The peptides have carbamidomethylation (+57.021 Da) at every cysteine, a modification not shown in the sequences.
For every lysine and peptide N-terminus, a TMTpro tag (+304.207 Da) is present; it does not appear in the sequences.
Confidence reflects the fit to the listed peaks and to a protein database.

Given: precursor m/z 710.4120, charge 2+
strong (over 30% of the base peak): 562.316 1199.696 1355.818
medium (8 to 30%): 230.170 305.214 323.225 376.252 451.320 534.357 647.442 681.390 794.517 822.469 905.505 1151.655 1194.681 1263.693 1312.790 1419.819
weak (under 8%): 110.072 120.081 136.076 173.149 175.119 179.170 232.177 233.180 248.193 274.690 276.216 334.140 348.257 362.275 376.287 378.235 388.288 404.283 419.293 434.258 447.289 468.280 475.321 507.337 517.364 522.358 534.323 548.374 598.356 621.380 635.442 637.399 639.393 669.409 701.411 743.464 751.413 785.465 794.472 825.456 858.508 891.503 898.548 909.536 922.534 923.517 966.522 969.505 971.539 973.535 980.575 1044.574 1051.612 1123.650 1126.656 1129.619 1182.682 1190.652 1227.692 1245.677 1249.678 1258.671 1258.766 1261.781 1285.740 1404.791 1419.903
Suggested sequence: AADFLM(+15.99)K (near certain, 99%)
Mods: oxidation on M6; Elemental formula: C52[13C]14H108N10[15N]4O17S; Calculated monoisotopic mass: 1418.8089 Da; Mass error: +0.4 ppm; Backbone bonds with an ion: 5 of 6; Protein: Complement C3 (C3, A0A9F2KVZ1); Protein positions: 1162-1168; Organism: Python bivittatus; Measured neutral mass: 1418.809 Da; Stretches of unproven order: F4-L5
Peak identities: 451.320 -> y1 +K, 598.356 -> y2 +M(+15.99), 858.508 -> y4 +FL, 973.535 -> y5 +D, 1044.574 -> y6 +A, 376.252 -> b1 +A, 447.289 -> b2 +A, 562.316 -> b3 +D, 822.469 -> b5 +FL, 969.505 -> b6 +M(+15.99), 534.357 -> y2-CH4SO, 647.442 -> y3-CH4SO, 794.517 -> y4-CH4SO, 909.536 -> y5-CH4SO, 980.575 -> y6-CH4SO, 905.505 -> b6-CH4SO, 348.257 -> a1, 419.293 -> a2, 534.323 -> a3, 794.472 -> a5, 701.411 -> precursor-H2O++, 1419.819 -> precursor, 334.140 -> ADF internal, 120.081 -> imm F, 305.214 -> whole tag

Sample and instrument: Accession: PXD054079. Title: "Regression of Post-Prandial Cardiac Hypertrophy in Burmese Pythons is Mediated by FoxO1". Sample origin: Python bivittatus. The digestion used trypsin. Which instrument? Q Exactive HF-X. Fragments with a clear isotope pattern were recalculated as singly charged ions.